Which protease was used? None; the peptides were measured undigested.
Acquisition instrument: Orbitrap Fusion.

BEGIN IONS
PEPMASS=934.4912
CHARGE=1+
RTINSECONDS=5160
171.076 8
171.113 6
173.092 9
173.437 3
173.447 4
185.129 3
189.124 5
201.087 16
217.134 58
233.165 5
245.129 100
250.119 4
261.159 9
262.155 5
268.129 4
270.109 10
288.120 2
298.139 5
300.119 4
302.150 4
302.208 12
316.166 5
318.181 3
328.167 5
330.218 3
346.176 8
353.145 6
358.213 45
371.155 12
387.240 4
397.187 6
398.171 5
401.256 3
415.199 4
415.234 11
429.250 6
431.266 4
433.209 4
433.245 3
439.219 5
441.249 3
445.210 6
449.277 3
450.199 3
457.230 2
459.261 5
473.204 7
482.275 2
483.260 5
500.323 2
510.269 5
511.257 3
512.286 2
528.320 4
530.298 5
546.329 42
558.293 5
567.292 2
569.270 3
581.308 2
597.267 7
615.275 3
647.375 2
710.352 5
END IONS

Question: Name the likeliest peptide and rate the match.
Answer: AESTPFLGL 99%

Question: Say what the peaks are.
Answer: 171.113: y2-H2O, 173.092: a2, 189.124: y2, 201.087: b2, 288.120: b3, 302.208: y3, 371.155: b4-H2O, 431.266: y4-H2O, 449.277: y4, 546.329: y5, 615.275: b6-H2O, 647.375: y6

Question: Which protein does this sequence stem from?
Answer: Pro-neuregulin-2, membrane-bound isoform (NRG2, O14511), residues 790 to 798.

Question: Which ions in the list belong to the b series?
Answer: b2 and b3.